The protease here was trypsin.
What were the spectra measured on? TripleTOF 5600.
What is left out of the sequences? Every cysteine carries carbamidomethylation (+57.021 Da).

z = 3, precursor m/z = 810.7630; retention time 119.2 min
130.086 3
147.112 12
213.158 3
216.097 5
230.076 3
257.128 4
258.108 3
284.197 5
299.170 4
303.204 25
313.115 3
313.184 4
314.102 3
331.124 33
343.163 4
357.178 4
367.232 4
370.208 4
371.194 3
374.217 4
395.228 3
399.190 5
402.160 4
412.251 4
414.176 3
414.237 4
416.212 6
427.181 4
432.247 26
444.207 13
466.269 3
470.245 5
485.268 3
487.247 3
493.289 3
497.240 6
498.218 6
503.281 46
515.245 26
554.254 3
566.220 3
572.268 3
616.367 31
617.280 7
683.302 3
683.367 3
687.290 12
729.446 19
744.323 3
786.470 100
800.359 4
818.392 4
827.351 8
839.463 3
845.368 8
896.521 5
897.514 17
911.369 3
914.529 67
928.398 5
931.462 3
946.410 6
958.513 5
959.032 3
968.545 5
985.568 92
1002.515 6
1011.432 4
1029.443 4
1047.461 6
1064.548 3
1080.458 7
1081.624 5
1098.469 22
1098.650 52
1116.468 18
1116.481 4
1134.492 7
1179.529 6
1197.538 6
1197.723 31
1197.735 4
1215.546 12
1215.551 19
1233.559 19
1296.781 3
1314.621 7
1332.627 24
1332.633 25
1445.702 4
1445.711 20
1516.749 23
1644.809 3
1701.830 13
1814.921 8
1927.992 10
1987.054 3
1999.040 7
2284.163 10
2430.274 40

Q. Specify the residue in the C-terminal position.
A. K = lysine.

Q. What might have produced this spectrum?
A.
  TNDLAGDGTTTSVVLAQGLIAEGVK, probability 0.99

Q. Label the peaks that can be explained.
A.
| m/z | ion |
|---|---|
| 786.470 | y(8) |
| 985.568 | y(10) |
| 914.529 | y(9) |
| 1098.650 | y(11) |
| 503.281 | y(5) |
| 2430.274 | parent |
| 331.124 | b(3) |
| 616.367 | y(6) |
| 1197.723 | y(12) |
| 515.245 | b(5) |
| 432.247 | y(4) |
| 303.204 | y(3) |
| 1332.627 | b(14) |
| 1516.749 | b(16) |
| 1445.711 | b(15) |
| 729.446 | y(7) |
| 1215.551 | b(13)-H2O |
| 1233.559 | b(13) |
| 897.514 | y(9)-NH3 |
| 444.207 | b(4) |
| 1701.830 | b(18) |
| 147.112 | y(1) |
| 687.290 | b(7) |
| 2284.163 | b(24) |
| 1927.992 | b(20) |
| 845.368 | b(9) |
| 827.351 | b(9)-H2O |
| 1814.921 | b(19) |
| 1314.621 | b(14)-H2O |
| 1134.492 | b(12) |
| 1999.040 | b(21) |
| 946.410 | b(10) |
| 497.240 | b(5)-H2O |
| 1047.461 | b(11) |
| 416.212 | a(4) |
| 498.218 | b(5)-NH3 |
| 968.545 | y(10)-NH3 |
| 928.398 | b(10)-H2O |
| 896.521 | y(9)-H2O |
| 216.097 | b(2) |
| 284.197 | internal VLA |
| 1081.624 | y(11)-NH3 |
| 958.513 | y(20)++ |
| 1116.481 | b(12)-H2O |
| 1029.443 | b(11)-H2O |
| 313.184 | internal LAQ |
| 414.237 | y(4)-H2O |
| 427.181 | b(4)-NH3 |
| 357.178 | internal DLAG |
| 370.208 | internal LAQG |
| 299.170 | internal QGL |
| 343.163 | internal NDL |
| 371.194 | internal IAEG |
| 744.323 | b(8) |
| 1644.809 | b(17) |
| 213.158 | internal VL |
| 314.102 | b(3)-NH3 |
| 487.247 | a(5) |
| 1987.054 | y(21) |
| 554.254 | b(6)-H2O |
| 130.086 | y(1)-NH3 |
| 258.108 | internal AEG |
| 493.289 | y(10)++ |
| 485.268 | y(5)-H2O |
| 572.268 | b(6) |
| 1296.781 | y(13) |
| 230.076 | internal ND |
| 313.115 | b(3)-H2O |

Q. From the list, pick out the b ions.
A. b2, b3, b4, b5, b6, b7, b8, b9, b10, b11, b12, b13, b14, b15, b16, b17, b18, b19, b20, b21 and b24.